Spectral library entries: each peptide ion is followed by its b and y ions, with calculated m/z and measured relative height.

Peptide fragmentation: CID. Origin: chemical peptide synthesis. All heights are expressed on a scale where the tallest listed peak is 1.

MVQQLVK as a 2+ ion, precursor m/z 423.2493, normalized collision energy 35
147.113 <0.10> "y1"
231.116 <0.27> "b2"
246.181 <0.07> "y2"
308.195 <0.02> "y5++"
357.729 <0.02> "y6++"
359.175 <0.08> "b3"
487.233 <0.12> "b4"
600.317 <0.08> "b5"
615.382 <1.00> "y5"
699.386 <0.21> "b6"
714.451 <0.21> "y6"

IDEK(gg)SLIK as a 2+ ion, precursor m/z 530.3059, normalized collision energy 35
229.118 <0.25> "b2"
260.197 <0.13> "y2"
358.161 <0.07> "b3"
373.281 <0.07> "y3"
416.250 <0.26> "y6++"
460.313 <0.36> "y4"
473.764 <1.00> "y7++"
600.299 <0.14> "b4"
687.331 <0.04> "b5"
702.451 <0.35> "y5"
800.415 <0.17> "b6"
831.493 <0.68> "y6"
913.499 <0.46> "b7"
946.520 <0.44> "y7"

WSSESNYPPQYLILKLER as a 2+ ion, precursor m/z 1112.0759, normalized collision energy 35
417.246 <0.04> "y3"
545.341 <0.05> "y4"
636.887 <0.01> "y10++"
658.425 <0.07> "y5"
685.414 <0.05> "y11++"
691.268 <0.01> "b6"
771.509 <0.06> "y6"
854.332 <0.07> "b7"
867.483 <0.08> "y14++"
884.593 <0.05> "y7"
932.004 <0.02> "y15++"
975.520 <0.08> "y16++"
1019.036 <0.04> "y17++"
1047.656 <0.06> "y8"
1048.437 <0.04> "b9"
1176.496 <0.01> "b10"
1272.767 <0.11> "y10"
1369.820 <1.00> "y11"
1532.884 <0.09> "y12"
1565.727 <0.01> "b13"
1646.927 <0.02> "y13"
1733.958 <0.02> "y14"

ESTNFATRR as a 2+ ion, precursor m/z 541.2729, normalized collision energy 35
175.119 <0.12> "y1"
217.082 <0.02> "b2"
318.130 <0.01> "b3"
331.220 <0.01> "y2"
382.712 <0.06> "y6++"
432.173 <0.04> "b4"
433.236 <0.10> "y7++"
476.752 <1.00> "y8++"
503.305 <0.06> "y4"
579.241 <0.01> "b5"
650.278 <0.03> "b6"
764.416 <0.01> "y6"
907.427 <0.16> "b8"